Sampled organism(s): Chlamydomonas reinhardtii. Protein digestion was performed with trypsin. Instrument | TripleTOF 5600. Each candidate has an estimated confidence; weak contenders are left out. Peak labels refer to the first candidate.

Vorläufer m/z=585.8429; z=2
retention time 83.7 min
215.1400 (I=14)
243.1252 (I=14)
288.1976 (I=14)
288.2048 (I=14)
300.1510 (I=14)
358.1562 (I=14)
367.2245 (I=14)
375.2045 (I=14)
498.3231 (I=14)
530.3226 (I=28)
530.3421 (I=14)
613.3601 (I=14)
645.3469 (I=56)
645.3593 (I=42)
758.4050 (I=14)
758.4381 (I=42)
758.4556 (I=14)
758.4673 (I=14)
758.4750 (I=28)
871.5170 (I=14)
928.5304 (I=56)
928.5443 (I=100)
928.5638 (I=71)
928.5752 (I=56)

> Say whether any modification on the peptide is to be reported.
No, none to report.

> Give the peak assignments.
288.2048 is y2, 530.3226 is y4, 645.3593 is y5, 758.4381 is y6, 871.5170 is y7, 928.5443 is y8, 300.1510 is b3, 215.1400 is a2

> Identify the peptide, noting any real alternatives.
LEGLIDEIIR - 99%

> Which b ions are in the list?
b3.

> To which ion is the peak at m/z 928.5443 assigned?
m/z 928.5443 is due to y8, that is, the last 8 residues (GLIDEIIR), charge 1+.

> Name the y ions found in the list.
y2, y4, y5, y6, y7 and y8.

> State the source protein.
ATP-dependent Clp protease proteolytic subunit (CHLRE_06g299650v5, A8INX1), residues 239 to 248.